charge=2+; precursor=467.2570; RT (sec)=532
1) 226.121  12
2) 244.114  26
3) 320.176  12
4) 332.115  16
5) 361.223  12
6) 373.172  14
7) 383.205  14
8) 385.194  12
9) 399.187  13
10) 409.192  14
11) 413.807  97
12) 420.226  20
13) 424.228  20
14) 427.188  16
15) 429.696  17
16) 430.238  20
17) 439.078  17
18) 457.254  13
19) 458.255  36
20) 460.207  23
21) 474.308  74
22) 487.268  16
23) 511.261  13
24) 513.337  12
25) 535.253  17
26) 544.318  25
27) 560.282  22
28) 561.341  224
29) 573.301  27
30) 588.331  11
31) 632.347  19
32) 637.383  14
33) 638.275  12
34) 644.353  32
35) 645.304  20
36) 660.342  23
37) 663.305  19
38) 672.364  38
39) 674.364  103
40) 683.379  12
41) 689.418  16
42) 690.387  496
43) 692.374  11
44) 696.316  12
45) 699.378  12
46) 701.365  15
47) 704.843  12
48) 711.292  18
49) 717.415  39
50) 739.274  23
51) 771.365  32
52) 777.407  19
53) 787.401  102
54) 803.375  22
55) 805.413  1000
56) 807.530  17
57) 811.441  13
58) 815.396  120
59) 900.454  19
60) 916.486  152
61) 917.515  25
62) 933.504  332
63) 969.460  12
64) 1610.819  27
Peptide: KDESLVSR
Probability correct: 99%
Formula: C38H68N12O15; Calculated mass: 932.4927 Da; Precursor error: +7.2 ppm; Intensity explained: 65%; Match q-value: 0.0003; Protein: Nucleoporin NUP35 (Nup35, Q8R4R6); Residues: 310-317; Organism: Mus musculus; Measured neutral mass: 932.499 Da
What each peak is: 361.223 = y3, 474.308 = y4, 561.341 = y5, 690.387 = y6, 805.413 = y7, 373.172 = b3, 460.207 = b4, 672.364 = b6, 544.318 = y5-NH3, 787.401 = y7-H2O, 226.121 = b2-H2O, 458.255 = p-H2O 2+, 933.504 = p, 332.115 = internal DES

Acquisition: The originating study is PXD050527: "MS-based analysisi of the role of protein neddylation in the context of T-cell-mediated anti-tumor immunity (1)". Origin (species): Mus musculus. The protease used was trypsin. Mass spectrometer: timsTOF Pro.